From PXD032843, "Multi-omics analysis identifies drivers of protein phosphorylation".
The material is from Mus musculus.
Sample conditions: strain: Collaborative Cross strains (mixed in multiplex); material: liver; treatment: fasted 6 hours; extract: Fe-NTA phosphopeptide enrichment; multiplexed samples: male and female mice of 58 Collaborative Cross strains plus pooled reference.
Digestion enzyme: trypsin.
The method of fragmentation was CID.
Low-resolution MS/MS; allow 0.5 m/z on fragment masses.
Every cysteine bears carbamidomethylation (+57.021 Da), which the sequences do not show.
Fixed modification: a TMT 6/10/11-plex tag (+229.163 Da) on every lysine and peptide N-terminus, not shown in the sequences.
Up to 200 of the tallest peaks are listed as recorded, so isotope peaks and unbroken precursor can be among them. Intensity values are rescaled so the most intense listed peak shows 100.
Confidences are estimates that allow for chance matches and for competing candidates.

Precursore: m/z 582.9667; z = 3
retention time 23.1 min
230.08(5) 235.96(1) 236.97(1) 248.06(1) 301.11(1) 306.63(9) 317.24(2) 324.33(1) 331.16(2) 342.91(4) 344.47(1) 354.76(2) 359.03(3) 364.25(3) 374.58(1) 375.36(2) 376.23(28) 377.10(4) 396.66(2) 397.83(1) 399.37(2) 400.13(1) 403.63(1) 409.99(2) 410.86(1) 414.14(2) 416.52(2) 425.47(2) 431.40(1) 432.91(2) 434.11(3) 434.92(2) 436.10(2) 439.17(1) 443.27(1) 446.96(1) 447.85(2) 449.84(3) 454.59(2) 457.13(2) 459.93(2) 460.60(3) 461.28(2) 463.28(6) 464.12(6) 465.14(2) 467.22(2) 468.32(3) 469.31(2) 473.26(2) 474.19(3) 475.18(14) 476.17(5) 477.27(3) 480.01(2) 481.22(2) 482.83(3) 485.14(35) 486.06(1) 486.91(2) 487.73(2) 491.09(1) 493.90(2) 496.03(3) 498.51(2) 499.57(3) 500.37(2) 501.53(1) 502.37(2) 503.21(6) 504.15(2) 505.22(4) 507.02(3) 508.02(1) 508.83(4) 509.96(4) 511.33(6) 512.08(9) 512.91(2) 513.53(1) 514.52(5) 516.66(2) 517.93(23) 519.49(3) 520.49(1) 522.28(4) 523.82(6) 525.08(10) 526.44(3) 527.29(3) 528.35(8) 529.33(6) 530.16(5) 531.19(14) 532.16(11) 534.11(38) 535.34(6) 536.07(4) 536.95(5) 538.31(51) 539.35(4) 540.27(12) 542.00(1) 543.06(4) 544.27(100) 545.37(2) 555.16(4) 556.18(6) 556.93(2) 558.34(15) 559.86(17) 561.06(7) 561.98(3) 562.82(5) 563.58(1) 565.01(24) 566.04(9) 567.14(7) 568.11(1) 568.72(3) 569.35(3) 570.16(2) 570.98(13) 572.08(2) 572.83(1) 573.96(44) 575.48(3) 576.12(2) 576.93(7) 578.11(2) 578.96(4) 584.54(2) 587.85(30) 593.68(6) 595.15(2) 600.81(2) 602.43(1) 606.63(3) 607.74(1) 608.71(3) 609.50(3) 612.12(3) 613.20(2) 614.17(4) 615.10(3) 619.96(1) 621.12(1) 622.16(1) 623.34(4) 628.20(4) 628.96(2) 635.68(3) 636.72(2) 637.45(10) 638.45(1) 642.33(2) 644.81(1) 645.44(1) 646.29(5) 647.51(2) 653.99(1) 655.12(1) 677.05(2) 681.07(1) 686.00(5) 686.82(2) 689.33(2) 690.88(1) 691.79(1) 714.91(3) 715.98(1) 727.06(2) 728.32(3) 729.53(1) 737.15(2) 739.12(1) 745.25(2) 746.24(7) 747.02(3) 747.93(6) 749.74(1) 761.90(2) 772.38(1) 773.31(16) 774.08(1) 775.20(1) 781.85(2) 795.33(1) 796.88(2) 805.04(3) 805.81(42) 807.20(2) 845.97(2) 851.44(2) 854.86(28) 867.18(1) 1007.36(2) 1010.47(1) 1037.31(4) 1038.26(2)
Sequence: ETAPPGS[+79.9663]ADHVK
Estimated probability: 99%
Alternatives: -
Modified residues: phosphorylation on S7
Molecular formula: C67[13C]8H122N17[15N]2O26P
Error: +1.6 ppm
Explained intensity: 11%
Cleavages seen: 4 of 11
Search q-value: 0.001
Taxon: Mus musculus
Precursor neutral mass: 1745.878 Da
Matched peaks: y3^2 (306.63), y1 (376.23), y1 M+1 (377.10), y2 or b7^2 (475.18), y7^2 (512.08), b3 (531.19), b10-H3PO4^2 (587.85), b11-H3PO4^2 (637.45)